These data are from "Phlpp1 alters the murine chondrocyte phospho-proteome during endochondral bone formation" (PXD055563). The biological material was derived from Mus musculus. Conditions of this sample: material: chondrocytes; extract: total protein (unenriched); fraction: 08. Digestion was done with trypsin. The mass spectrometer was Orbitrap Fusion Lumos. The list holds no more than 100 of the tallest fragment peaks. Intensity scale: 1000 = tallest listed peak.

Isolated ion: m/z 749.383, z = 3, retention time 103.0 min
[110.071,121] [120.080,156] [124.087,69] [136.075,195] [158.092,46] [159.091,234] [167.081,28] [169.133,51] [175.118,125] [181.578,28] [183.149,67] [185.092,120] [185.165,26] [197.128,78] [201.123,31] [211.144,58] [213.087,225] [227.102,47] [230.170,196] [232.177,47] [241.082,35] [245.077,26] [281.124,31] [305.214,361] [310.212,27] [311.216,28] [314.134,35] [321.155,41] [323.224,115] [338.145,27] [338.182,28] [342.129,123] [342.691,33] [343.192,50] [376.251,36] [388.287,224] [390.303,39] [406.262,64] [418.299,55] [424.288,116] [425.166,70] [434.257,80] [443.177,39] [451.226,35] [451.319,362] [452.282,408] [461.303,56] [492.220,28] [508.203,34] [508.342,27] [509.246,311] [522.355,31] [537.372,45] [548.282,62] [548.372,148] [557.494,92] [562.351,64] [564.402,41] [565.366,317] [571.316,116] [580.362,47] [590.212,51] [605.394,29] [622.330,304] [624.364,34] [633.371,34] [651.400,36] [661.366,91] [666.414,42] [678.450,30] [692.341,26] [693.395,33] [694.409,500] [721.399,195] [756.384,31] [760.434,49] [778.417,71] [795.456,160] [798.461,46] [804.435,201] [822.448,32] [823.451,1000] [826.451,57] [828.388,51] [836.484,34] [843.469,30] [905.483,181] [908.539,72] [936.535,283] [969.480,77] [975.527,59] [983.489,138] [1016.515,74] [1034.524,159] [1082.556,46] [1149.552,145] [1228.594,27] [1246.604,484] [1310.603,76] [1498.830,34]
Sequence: (tmtpro)-FIEEIPDETM(ox)VIGNYR
Reliability: very high, 98%
Close rivals: none found
Mods: a TMTpro tag on the N-terminus and oxidation on M10
Formula: C94[13C]7H157N21[15N]2O32S
Calculated mass: 2245.1261 Da
Matched intensity: 58%
Bond coverage: 11 of 15
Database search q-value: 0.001
Explained peaks:
823.451 → b4
694.409 → b3
1246.604 → y11-64
452.282 → b1
305.214 → tag ion
565.366 → b2
509.246 → y4
622.330 → y5
936.535 → b5
804.435 → y7-64
136.075 → immonium Y
721.399 → y6
905.483 → y8-64
795.456 → a4
1034.524 → y9-64
120.080 → immonium F
1149.552 → y10-64
175.118 → y1
342.129 → internal PDE
424.288 → a1
969.480 → y8
1310.603 → y11
908.539 → a5
590.212 → internal PDETM(ox)
158.092 → y1-17
537.372 → a2
666.414 → a3
321.155 → y2-17
443.177 → internal PDET
338.182 → y2
492.220 → y4-17